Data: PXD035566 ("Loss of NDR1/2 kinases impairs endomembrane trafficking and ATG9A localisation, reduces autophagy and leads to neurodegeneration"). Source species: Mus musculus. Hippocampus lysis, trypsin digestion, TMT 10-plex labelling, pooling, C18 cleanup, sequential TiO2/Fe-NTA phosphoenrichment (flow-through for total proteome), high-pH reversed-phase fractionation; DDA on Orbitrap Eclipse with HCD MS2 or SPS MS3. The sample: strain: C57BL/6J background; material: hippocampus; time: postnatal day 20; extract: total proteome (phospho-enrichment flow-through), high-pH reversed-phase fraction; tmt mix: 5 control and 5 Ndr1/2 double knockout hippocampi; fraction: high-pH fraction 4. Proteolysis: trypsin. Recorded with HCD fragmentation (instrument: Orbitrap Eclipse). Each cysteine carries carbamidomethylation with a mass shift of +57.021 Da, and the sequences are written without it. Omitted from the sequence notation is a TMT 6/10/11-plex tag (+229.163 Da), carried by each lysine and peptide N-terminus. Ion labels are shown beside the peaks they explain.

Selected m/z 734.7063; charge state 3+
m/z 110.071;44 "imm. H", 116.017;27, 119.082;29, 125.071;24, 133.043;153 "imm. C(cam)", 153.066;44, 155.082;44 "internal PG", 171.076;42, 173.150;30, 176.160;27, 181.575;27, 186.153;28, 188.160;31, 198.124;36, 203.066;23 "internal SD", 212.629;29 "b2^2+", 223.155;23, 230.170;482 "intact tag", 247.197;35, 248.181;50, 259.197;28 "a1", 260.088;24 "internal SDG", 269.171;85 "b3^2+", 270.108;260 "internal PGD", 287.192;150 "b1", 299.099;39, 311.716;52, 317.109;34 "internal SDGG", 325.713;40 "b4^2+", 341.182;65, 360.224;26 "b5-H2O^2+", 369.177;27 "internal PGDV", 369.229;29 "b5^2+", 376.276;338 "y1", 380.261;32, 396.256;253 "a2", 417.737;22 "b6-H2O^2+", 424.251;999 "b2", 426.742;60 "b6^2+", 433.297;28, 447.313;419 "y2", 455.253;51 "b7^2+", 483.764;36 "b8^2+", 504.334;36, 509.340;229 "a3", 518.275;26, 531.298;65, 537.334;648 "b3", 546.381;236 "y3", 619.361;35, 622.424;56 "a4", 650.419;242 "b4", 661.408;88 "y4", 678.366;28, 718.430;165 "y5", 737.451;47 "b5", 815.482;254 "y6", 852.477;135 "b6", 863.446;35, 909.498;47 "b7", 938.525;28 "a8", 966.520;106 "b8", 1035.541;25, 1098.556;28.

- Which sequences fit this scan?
  * GHIISDGGCTCPGDVAK [0.99]

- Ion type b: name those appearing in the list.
  b1, b2, b3, b4, b5, b6, b7 and b8.

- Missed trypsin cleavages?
  It has none.

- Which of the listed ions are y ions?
  y1, y2, y3, y4, y5 and y6.

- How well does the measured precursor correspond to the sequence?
  The mass error is -0.2 ppm, as the calculated m/z is 734.7064.